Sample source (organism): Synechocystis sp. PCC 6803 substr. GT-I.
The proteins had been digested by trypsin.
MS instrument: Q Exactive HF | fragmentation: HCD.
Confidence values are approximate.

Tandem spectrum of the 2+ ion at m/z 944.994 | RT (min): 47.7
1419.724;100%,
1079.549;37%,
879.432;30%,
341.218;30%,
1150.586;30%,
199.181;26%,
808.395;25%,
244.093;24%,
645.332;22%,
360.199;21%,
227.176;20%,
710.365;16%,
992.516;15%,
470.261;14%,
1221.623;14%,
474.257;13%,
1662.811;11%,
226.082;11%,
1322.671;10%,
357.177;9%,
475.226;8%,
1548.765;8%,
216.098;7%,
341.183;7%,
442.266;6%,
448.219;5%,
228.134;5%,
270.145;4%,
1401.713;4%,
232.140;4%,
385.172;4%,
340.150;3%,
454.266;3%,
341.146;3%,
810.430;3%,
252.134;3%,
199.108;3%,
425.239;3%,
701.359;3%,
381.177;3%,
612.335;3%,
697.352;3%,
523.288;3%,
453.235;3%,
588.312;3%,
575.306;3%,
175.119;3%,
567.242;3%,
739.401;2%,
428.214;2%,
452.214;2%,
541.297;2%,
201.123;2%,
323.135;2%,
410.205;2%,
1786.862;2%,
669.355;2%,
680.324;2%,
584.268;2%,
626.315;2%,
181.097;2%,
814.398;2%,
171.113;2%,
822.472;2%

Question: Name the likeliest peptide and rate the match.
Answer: IINEPTAASLAYGLDQGR (almost certain)

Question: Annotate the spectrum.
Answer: int(GL) (171.113) | y1 (175.119) | int(PT-H2O) (181.097) | int(PT) (199.108) | a2 (199.181) | int(SL) (201.123) | int(NE-CO) (216.098) | int(NE-H2O) (226.082) | b2 (227.176) | int(IN) (228.134) | y2 (232.140) | int(NE) (244.093) | int(PTA-H2O) (252.134) | int(PTA) (270.145) | int(NEP-H2O) (323.135) | int(NEP) (341.146) | int(PTAA) (341.183) | b3 (341.218) | int(INE) (357.177) | y3 (360.199) | int(PTAAS) (428.214) | a4 (442.266) | b4-NH3 (453.235) | b4 (470.261) | y4 (475.226) | int(PTAASL) (541.297) | y5 (588.312) | y6 (645.332) | y14-H2O++ (701.359) | y14++ (710.365) | b7 (739.401) | y7 (808.395) | b8 (810.430) | y8 (879.432) | y9 (992.516) | y10 (1079.549) | y11 (1150.586) | y12 (1221.623) | y13 (1322.671) | y14-H2O (1401.713) | y14 (1419.724) | y15 (1548.765) | y16 (1662.811)

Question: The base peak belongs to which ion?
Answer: The identity of the m/z 1419.724 peak is y14: the last 14 residues (PTAASLAYGLDQGR), charge 1+.

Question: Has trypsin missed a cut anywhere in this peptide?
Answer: No, none.

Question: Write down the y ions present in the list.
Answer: y1, y2, y3, y4, y5, y6, y7, y8, y9, y10, y11, y12, y13, y14, y15 and y16.